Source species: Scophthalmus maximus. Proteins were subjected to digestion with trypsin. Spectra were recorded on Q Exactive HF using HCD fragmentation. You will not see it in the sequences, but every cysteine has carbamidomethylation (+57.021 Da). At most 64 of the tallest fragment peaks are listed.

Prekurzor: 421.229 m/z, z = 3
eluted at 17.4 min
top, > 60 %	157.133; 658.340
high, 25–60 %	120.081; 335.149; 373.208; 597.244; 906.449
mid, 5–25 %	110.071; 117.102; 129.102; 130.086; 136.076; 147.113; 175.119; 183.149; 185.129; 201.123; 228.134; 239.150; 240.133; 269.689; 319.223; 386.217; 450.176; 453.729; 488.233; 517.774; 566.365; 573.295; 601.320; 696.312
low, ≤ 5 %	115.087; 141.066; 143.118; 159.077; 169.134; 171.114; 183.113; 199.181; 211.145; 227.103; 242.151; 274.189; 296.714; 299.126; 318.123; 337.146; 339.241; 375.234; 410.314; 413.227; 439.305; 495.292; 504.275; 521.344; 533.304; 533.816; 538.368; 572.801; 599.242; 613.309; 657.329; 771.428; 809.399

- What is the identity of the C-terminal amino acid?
  Arginine, symbol R.

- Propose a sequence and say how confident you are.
  * VQKPIVFDCR, 0.99

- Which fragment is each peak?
  120.081 → immonium F
175.119 → y1
228.134 → b2
299.126 → y4++
318.123 → y2-NH3
335.149 → y2
339.241 → internal KPI
450.176 → y3
453.729 → y7++
517.774 → y8++
538.368 → a5
566.365 → b5
572.801 → y9-H2O++
573.295 → y9-NH3++
597.244 → y4
696.312 → y5
809.399 → y6
906.449 → y7

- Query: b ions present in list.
  b2 and b5.